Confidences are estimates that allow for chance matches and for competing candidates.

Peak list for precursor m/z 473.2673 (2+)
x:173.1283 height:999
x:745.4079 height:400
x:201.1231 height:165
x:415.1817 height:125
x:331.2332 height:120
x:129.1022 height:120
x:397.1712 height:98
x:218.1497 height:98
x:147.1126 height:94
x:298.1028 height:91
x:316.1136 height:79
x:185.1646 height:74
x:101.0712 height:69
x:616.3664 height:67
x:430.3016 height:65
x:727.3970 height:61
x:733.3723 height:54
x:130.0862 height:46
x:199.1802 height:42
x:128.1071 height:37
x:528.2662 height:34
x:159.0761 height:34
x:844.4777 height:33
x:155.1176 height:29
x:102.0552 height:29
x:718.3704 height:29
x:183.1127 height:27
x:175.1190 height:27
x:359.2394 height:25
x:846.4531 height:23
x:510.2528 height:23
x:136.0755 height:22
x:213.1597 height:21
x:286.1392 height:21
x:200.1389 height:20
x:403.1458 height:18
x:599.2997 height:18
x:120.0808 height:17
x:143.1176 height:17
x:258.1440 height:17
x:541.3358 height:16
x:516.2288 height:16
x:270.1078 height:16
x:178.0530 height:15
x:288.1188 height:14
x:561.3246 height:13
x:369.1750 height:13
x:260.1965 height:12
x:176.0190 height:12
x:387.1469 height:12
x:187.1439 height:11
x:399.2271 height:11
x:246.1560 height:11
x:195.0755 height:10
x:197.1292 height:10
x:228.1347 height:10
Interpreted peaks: 147.1126 [y1 +K], 218.1497 [y2 +A], 331.2332 [y3 +L], 430.3016 [y4 +V], 616.3664 [y5 +E[Carbamidomethyl]], 745.4079 [y6 +E], 844.4777 [y7 +V], 201.1231 [b2 +TV], 516.2288 [b4 +EE[Carbamidomethyl]], 129.1022 [y1-H2O], 130.0862 [y1-NH3], 200.1389 [y2-H2O], 727.3970 [y6-H2O], 183.1127 [b2-H2O], 173.1283 [a2], 185.1646 [VL-CO internal], 213.1597 [VL internal], 258.1440 [E[Carbamidomethyl]V-CO internal], 286.1392 [E[Carbamidomethyl]V internal], 288.1188 [EE[Carbamidomethyl]-CO internal], 298.1028 [EE[Carbamidomethyl]-H2O internal], 316.1136 [EE[Carbamidomethyl] internal], 397.1712 [VEE[Carbamidomethyl]-H2O internal], 415.1817 [VEE[Carbamidomethyl] internal], 528.2662 [EE[Carbamidomethyl]VL internal], 102.0552 [imm E]
Best hit: TVEE[Carbamidomethyl]VLAK, 0.65; alternatively TVE[Carbamidomethyl]EVLAK, 0.25
The fragments leave the site open.
Species: Dictyostelium discoideum

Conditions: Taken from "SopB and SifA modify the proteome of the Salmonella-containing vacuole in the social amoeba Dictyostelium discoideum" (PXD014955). Organisms in this study: Dictyostelium discoideum and Salmonella enterica subsp. enterica serovar Typhimurium str. 14028S. Experimental condition: fraction: gel slice 4. enzyme=trypsin. The spectra come from Q Exactive, and fragmentation was by HCD.